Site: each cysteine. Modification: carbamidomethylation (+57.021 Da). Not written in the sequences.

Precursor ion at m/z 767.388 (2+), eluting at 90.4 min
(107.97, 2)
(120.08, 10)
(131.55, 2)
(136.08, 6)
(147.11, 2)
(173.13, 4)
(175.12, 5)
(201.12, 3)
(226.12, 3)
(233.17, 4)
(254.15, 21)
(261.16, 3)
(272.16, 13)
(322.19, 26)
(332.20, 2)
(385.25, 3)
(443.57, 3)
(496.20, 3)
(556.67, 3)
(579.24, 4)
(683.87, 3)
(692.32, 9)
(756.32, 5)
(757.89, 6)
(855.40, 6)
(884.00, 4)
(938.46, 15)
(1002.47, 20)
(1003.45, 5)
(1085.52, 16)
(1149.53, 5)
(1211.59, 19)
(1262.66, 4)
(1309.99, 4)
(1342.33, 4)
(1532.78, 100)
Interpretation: ASILFFVLM(ox)DM(ox)SK - 99%
Formula: C70H112N14O20S2
Intensity explained: 25%
Bonds covered: 7 of 12
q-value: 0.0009
Precursor neutral mass: 1532.761 Da
Order not shown by the fragments: A1-I3, L8-M9, D10-S12
Fragment annotation: y1 at 147.11; y4 at 496.20; y6 at 756.32; y7 at 855.40; y8 at 1002.47; y9 at 1149.53; b3 at 272.16; b4 at 385.25; b3-H2O at 254.15; Imm-F at 120.08

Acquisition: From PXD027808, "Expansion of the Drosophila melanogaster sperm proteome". The sample was sourced from Drosophila melanogaster. Sample conditions: strain: w1118; material: sperm from seminal vesicles; time: 7 days old; medium: cornmeal medium. For digestion, trypsin was used. The instrument was Q Exactive.